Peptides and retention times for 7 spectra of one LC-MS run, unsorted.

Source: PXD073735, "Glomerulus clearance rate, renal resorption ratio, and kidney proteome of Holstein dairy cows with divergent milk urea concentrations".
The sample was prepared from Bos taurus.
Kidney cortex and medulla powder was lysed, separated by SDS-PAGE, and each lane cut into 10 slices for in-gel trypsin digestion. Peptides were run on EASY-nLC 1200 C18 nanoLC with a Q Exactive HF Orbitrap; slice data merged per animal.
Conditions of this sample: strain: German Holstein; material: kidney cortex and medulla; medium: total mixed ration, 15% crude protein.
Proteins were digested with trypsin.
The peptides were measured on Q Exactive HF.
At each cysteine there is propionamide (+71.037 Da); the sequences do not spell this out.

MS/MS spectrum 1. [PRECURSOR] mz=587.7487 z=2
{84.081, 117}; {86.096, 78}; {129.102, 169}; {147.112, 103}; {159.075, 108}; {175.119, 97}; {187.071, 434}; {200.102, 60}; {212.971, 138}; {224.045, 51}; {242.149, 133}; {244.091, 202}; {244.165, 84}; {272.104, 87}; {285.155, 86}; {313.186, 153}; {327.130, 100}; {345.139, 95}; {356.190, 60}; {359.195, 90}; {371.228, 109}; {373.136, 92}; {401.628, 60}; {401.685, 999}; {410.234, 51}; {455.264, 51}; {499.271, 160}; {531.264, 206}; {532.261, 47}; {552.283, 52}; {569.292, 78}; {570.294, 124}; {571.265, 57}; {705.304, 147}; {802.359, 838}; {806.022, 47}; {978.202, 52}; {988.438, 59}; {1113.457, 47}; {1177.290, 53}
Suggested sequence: GEGEPCGGGGAGR
Est. probability: 99%
Alternative assignments: none
Fragment ions: 175.12 is y1, 531.26 is y7, 705.30 is y8, 802.36 is y9, 401.69 is y9 2+, 988.44 is y11, 187.07 is b2, 244.09 is b3, 373.14 is b4, 159.08 is a2, 345.14 is a4, 272.10 is int PC
Recorded at 9.9 min

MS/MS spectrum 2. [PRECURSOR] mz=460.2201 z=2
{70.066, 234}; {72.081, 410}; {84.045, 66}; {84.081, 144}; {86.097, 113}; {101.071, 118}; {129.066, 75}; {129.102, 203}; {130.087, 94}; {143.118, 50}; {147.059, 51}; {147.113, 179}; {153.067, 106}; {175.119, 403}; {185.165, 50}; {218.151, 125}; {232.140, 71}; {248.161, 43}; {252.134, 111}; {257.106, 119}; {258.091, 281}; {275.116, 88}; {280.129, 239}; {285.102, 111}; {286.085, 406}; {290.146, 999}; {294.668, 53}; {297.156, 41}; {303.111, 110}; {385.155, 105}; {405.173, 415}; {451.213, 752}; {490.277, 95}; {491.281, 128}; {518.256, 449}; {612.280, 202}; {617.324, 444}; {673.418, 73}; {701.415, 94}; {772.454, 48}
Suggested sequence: QCVIDDR
Est. probability: 99%
Alternative assignments: none
Fragment ions: 175.12 is y1, 290.15 is y2, 405.17 is y3, 518.26 is y4, 617.32 is y5, 303.11 is b2, 285.10 is b2-H2O, 286.09 is b2-NH3, 385.16 is b3-NH3, 612.28 is b5-H2O, 101.07 is a1, 275.12 is a2, 451.21 is precursor-H2O 2+, 72.08 is Imm-V, 84.05 is Imm-Q-NH3, 86.10 is Imm-L/I
Recorded at 20.6 min

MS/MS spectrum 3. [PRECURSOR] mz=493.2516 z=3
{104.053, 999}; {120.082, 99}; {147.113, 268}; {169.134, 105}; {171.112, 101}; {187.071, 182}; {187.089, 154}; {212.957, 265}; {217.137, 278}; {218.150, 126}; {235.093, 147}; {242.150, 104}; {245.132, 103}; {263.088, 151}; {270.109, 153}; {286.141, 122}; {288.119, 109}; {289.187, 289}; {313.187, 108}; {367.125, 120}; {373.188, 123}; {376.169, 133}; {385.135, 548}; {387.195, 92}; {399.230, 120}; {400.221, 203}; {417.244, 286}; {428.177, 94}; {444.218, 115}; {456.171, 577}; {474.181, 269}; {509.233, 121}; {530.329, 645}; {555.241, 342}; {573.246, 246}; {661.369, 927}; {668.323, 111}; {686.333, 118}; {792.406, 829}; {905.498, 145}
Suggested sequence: EGTDAVIMMLQAAK
Est. probability: 99%
Alternative assignments: none
Fragment ions: 147.11 is y1, 218.15 is y2, 289.19 is y3, 417.24 is y4, 530.33 is y5, 661.37 is y6, 792.41 is y7, 905.50 is y8, 187.07 is b2, 288.12 is b3, 474.18 is b5, 573.25 is b6, 686.33 is b7, 400.22 is y4-NH3, 270.11 is b3-H2O, 385.14 is b4-H2O, 456.17 is b5-H2O, 555.24 is b6-H2O, 668.32 is b7-H2O, 171.11 is int AV, 217.14 is int IM-CO, 235.09 is int MM-CO, 242.15 is int LQ, 245.13 is int IM, 263.09 is int MM, 286.14 is int DAV, 313.19 is int LQA, 373.19 is int MLQ, 376.17 is int IMM, 104.05 is Imm-M
Recorded at 76.8 min

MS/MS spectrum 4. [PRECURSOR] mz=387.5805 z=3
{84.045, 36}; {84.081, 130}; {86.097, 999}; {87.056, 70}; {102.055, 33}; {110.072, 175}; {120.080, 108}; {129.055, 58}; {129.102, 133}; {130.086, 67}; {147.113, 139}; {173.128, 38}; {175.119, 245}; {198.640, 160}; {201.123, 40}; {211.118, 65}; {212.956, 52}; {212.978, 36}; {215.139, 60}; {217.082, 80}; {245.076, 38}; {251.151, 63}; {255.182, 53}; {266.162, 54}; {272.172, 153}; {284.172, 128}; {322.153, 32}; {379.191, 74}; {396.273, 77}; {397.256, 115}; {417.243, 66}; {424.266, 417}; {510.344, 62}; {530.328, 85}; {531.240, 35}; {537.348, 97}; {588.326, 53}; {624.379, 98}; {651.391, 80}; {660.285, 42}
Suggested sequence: ARPVINILHK
Est. probability: 99%
Alternative assignments: none
Fragment ions: 147.11 is y1, 284.17 is y2, 397.26 is y3, 510.34 is y4, 624.38 is y5, 424.27 is b4, 537.35 is b5, 651.39 is b6, 129.10 is y1-H2O, 130.09 is y1-NH3, 266.16 is y2-H2O, 211.12 is b2-NH3, 396.27 is a4, 251.15 is int LH, 84.08 is Imm-K-NH3, 86.10 is Imm-L/I, 87.06 is Imm-N, 110.07 is Imm-H
Recorded at 28.1 min

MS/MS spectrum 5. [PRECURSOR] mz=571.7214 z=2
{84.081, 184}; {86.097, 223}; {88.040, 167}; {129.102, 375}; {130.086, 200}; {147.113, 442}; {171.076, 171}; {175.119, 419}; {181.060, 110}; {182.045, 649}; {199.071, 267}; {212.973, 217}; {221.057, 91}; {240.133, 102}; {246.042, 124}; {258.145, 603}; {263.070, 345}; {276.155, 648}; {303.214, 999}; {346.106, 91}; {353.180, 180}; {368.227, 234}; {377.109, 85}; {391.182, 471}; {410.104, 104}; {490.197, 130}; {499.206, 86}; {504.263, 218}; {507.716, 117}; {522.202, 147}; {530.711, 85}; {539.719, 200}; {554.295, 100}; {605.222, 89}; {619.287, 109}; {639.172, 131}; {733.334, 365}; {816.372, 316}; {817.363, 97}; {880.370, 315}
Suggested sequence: DM[Oxidation]M[Oxidation]NDIDEK
Est. probability: 99%
Alternative assignments: none
Fragment ions: 147.11 is y1, 276.16 is y2, 391.18 is y3, 504.26 is y4, 619.29 is y5, 733.33 is y6, 880.37 is y7, 263.07 is b2, 410.10 is b3, 639.17 is b5, 129.10 is y1-H2O, 130.09 is y1-NH3, 258.15 is y2-H2O, 816.37 is y7-CH4SO, 199.07 is b2-CH4SO, 346.11 is b3-CH4SO, 88.04 is a1, 539.72 is precursor-CH4SO 2+, 377.11 is int M[Oxidation]ND, 490.20 is int M[Oxidation]NDI, 84.08 is Imm-K-NH3, 86.10 is Imm-L/I
Recorded at 14.1 min

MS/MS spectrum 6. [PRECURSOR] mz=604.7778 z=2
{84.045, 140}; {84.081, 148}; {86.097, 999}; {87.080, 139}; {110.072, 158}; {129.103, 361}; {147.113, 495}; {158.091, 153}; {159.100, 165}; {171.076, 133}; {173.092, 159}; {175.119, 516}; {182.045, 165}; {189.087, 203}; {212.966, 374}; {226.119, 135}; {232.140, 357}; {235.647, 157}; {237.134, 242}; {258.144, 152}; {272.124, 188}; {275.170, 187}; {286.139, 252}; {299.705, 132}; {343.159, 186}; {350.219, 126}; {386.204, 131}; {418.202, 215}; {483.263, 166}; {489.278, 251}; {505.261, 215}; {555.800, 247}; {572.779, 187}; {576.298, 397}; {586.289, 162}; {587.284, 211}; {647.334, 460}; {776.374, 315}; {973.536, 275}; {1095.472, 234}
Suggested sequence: LGDM[Oxidation]EAATEQK
Est. probability: 99%
Alternative assignments: none
Fragment ions: 147.11 is y1, 275.17 is y2, 505.26 is y4, 576.30 is y5, 647.33 is y6, 776.37 is y7, 286.14 is b3, 129.10 is y1-H2O, 386.20 is y3-H2O, 258.14 is a3, 572.78 is precursor-CH4SO 2+, 272.12 is int EAA, 84.05 is Imm-E-H2O, 84.08 is Imm-K-NH3, 86.10 is Imm-L/I
Recorded at 15.0 min

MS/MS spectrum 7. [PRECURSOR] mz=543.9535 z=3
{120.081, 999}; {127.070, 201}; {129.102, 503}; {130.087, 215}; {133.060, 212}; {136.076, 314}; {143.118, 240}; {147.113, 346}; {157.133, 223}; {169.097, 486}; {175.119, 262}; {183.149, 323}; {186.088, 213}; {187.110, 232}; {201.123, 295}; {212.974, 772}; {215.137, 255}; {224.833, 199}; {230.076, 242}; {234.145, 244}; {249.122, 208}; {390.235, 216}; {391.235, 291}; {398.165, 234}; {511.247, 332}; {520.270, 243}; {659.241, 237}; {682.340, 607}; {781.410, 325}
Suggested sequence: DNPALPAGLVYEGVSK
Est. probability: 99%
Alternative assignments: none
Fragment ions: 147.11 is y1, 234.15 is y2, 390.24 is y4, 682.34 is y6, 781.41 is y7, 230.08 is b2, 398.17 is b4, 511.25 is b5, 129.10 is y1-H2O, 130.09 is y1-NH3, 187.11 is y4-NH3 2+, 136.08 is Imm-Y
Recorded at 66.4 min